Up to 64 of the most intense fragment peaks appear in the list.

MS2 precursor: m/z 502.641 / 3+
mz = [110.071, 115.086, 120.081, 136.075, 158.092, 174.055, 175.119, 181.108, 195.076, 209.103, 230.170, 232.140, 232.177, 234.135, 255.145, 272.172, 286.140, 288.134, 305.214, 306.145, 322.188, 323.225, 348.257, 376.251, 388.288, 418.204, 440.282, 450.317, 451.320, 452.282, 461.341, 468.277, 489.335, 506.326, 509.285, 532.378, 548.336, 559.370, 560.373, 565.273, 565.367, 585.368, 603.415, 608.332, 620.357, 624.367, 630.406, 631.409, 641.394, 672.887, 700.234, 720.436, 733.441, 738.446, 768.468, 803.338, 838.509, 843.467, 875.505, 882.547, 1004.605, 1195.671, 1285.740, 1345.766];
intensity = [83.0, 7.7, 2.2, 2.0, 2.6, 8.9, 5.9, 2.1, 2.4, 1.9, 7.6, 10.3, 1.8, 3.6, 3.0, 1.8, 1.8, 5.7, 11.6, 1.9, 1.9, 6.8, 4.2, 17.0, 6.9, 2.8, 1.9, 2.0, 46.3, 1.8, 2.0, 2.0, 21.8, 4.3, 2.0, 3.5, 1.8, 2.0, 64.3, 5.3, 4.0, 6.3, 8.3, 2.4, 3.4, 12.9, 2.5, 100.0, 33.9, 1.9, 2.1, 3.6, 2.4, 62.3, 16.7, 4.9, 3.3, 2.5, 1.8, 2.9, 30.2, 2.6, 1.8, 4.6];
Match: (tmtpro)-ALAAHPW(kyn)K(tmtpro) (confidence 90%)
Modifications: a TMTpro tag on the N-terminus, oxidation to kynurenine on W7 and a TMTpro tag on K8
Elemental formula: C58[13C]14H114N14[15N]4O16
Theoretical neutral mass: 1504.9011 Da
Intensity explained: 73%
Bonds covered: 7 of 7
Observed mass: 1504.901 Da
Residues whose order the peaks leave open: none
Assigned peaks:
Imm-H	110.071
int(AH-CO)	181.108
int(AH)	209.103
int(PW(kyn))	288.134
tag ion	305.214
a1	348.257
b1	376.251
y1	451.320
a2	461.341
b2	489.335
a3	532.378
b3	560.373
a4	603.415
y2-NH3	624.367
b4	631.409
y2	641.394
y3-H2O	720.436
y3	738.446
b5	768.468
y4	875.505

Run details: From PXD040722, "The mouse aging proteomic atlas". This sample is of Mus musculus origin. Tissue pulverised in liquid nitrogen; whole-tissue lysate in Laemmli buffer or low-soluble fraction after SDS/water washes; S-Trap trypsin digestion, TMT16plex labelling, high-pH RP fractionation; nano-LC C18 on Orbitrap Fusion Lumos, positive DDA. The digestion used trypsin. The measurements were made on Orbitrap Fusion Lumos.